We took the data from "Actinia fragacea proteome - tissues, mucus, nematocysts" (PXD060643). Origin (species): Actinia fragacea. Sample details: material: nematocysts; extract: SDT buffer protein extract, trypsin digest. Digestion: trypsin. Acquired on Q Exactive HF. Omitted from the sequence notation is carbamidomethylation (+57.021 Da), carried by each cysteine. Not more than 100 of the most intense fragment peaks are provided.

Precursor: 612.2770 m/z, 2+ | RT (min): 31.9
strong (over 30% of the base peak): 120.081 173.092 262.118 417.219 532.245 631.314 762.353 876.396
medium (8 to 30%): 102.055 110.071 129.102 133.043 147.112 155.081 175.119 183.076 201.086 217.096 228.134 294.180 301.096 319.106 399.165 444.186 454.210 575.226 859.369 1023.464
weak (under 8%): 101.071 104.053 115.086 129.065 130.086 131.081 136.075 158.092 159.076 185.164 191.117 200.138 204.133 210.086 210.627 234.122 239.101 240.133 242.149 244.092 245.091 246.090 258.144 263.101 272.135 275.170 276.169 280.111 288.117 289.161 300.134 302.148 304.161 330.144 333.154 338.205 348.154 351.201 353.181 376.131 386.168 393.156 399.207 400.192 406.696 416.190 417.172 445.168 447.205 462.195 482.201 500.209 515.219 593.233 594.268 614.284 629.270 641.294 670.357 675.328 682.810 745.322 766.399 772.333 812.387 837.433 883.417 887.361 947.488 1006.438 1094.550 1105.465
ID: EAFNMVDQNR [0.99]
Elemental formula: C50H78N16O18S | Explained intensity: 64% | Bond coverage: 8 of 9 | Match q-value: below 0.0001 | Source protein: Myosin regulatory light polypeptide 9-like (LOC116288977, A0A6P8H882) | Neutral mass: 1222.539 Da
Peak labels:
  101.07 imm. Q
  102.06 a1
  104.05 imm. M
  120.08 imm. F
  158.09 y1-NH3
  173.09 a2
  175.12 y1
  183.08 b2-H2O
  201.09 b2
  234.12 int(FN-CO)
  244.09 int(DQ)
  246.09 int(NM)
  262.12 int(FN)
  272.14 y2-NH3
  289.16 y2
  330.14 b3-H2O
  333.15 int(AFN)
  348.15 b3
  393.16 int(FNM)
  399.21 y3-H2O
  400.19 y3-NH3
  417.22 y3
  444.19 b4-H2O
  445.17 b4-NH3
  462.20 b4
  515.22 y4-NH3
  532.25 y4
  575.23 b5-H2O
  593.23 b5
  614.28 y5-NH3
  631.31 y5
  745.32 y6-NH3
  762.35 y6
  859.37 y7-NH3
  876.40 y7
  1006.44 y8-NH3
  1023.46 y8